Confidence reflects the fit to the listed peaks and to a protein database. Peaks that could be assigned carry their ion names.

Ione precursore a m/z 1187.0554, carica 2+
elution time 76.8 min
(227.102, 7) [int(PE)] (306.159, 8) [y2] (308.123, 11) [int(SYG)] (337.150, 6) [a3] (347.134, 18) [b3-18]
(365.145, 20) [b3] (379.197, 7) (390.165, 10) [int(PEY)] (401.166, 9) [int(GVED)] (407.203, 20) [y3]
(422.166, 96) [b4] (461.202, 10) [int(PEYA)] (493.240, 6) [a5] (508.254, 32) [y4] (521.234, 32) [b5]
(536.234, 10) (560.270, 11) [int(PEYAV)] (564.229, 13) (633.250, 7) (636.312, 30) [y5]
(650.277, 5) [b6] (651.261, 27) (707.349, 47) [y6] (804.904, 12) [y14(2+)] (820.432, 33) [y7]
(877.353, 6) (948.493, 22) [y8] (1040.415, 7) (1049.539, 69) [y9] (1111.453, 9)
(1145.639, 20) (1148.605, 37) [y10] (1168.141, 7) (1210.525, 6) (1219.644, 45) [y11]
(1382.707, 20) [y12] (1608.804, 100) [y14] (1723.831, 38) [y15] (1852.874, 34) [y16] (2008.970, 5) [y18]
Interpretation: [Carbamyl]-ASYGVEDPEYAVTQLAQTTMR
Est. probability: 0.99
Alternative assignments: none found
Formula: C101H157N27O37S | Monoisotopic mass: 2372.0954 Da | Intensity explained: 87% | Bond coverage: 16 of 20 | From protein: Stomatin-like protein 2, mitochondrial (STOML2, Q9UJZ1) | Residues: 115-135 | Protein's organism: Homo sapiens | Neutral mass: 2372.096 Da | Residues whose order the peaks leave open: A1-Y3, P8-E9, M20-R21

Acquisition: Sample: Homo sapiens. Recorded for this sample: strain: BT-474; material: cultured breast cancer cells; extract: full proteome, hydrophilic strong anion exchange fractionation; fraction: 17. Peptides were generated by digestion with trypsin. Fragmentation method: HCD.